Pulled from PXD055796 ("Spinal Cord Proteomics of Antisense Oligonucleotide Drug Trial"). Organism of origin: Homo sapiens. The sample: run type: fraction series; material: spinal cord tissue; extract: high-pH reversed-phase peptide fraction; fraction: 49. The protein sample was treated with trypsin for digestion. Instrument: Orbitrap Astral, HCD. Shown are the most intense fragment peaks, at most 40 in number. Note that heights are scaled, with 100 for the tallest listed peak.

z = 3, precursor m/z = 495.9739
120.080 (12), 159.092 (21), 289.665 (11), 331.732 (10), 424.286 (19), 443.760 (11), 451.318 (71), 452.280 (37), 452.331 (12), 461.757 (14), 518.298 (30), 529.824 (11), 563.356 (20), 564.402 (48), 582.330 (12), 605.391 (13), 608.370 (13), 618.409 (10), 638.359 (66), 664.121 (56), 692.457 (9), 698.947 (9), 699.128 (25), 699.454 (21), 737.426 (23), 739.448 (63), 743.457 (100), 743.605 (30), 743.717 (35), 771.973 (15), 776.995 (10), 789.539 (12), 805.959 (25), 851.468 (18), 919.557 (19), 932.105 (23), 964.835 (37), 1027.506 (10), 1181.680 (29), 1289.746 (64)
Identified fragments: y1 +K[TMTpro] = 451.318, y2 +L = 564.402, b1 +[TMTpro]-F = 452.280, b2 +W = 638.359, b3 +V = 737.426, b4 +N = 851.468, y3-NH3 = 618.409, a1 = 424.286, parent++ = 743.457, Imm-F = 120.080, Imm-W = 159.092
Hits:
1. [TMTpro]-FWVNALK[TMTpro] - 99%
PTMs: a TMTpro tag on the N-terminus and a TMTpro tag on K7
Elemental formula: C60[13C]14H114N12[15N]4O15
Monoisotopic mass: 1484.9001 Da
Precursor mass error: -0.1 ppm
Matched intensity: 40%
Cleavages seen: 6 of 6
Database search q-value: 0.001
Organism: Homo sapiens